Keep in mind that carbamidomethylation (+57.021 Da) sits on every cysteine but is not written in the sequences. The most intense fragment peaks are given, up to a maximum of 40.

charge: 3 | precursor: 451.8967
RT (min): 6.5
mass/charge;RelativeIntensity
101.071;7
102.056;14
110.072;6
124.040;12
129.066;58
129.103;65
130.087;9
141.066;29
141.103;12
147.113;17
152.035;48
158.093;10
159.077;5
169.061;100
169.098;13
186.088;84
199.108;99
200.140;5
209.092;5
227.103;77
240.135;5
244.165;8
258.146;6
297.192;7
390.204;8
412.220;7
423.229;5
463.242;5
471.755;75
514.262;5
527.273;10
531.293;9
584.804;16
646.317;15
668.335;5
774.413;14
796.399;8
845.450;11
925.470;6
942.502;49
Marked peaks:
169.061 b2-17
199.108 internal PE-28
186.088 b2
227.103 internal PE
471.755 y8^2
129.103 y1-18
942.502 y8
147.113 y1
584.804 y10^2
646.317 y5
102.056 immonium E
774.413 y6
169.098 internal PA
141.103 internal PA-28
845.450 y7
527.273 y9-18^2
158.093 a2
531.293 y4
130.087 y1-17
390.204 y10^3
101.071 immonium Q
412.220 internal PAKD
297.192 internal PAK
258.146 y2-17
925.470 y8-17
200.140 internal AK
463.242 y8-17^2
423.229 y7^2
514.262 y4-17
209.092 internal PE-18
668.335 internal PAKDQQ
Top candidate: GQPEPAKDQQQK, probability 99%
Chemical formula: C56H92N18O21; Calculated monoisotopic mass: 1352.6684 Da; Mass error: -0.1 ppm; Bond coverage: 7 of 11; Protein match: RNA-binding protein 28 (RBM28, Q9NW13); Organism: Homo sapiens; Neutral mass: 1352.668 Da; Stretches of unproven order: G1-Q2, P3-E4

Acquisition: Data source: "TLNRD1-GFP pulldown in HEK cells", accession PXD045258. This one is from Homo sapiens. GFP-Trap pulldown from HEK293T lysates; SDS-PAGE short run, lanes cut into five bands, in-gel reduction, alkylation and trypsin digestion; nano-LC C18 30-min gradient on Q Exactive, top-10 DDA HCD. Recorded for this sample: strain: HEK293T; material: cell lysate; genotype: transient expression of GFP-TLNRD1; treatment: GFP-TLNRD1 bait; medium: DMEM with 10% fetal bovine serum; extract: GFP-Trap pulldown. Enzymatic digestion was performed using trypsin. Tandem mass spectra were obtained on Orbitrap Fusion Lumos by means of HCD fragmentation.